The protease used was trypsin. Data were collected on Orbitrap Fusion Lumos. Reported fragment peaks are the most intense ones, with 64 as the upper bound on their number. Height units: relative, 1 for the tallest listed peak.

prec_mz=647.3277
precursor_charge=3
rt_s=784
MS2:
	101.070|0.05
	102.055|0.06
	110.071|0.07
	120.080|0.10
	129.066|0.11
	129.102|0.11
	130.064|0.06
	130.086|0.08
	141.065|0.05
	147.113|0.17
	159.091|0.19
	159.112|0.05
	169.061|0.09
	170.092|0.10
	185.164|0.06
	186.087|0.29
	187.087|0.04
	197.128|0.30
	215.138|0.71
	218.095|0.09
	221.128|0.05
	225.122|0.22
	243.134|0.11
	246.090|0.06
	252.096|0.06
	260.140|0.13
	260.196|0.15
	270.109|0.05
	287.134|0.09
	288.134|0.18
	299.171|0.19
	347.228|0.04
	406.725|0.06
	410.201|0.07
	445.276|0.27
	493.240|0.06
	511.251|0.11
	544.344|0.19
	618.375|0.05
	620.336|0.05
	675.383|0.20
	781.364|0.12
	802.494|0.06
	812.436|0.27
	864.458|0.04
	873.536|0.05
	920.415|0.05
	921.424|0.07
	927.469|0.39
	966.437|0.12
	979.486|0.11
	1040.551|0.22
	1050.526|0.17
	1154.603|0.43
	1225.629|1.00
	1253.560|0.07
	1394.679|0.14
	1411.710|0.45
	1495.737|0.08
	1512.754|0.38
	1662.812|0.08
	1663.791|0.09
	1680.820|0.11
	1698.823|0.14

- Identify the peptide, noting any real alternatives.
  ELGQTWANLDHMVGQLK
Confidence in the match: confident

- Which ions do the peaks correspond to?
  101.070  imm. Q
102.055  a1
110.071  imm. H
129.102  y1-H2O
130.086  y1-NH3
147.113  y1
159.091  imm. W
186.087  int GQ
215.138  a2
225.122  b2-H2O
243.134  b2
260.140  int TW-CO
260.196  y2
287.134  int GQT
288.134  int TW
299.171  int LGQ
406.725  y7^2
410.201  b4-H2O
445.276  y4
511.251  b5-H2O
544.344  y5
675.383  y6
812.436  y7
927.469  y8
1040.551  y9
1154.603  y10
1225.629  y11
1394.679  y12-NH3
1411.710  y12
1495.737  y13-NH3
1512.754  y13
1680.820  y15-NH3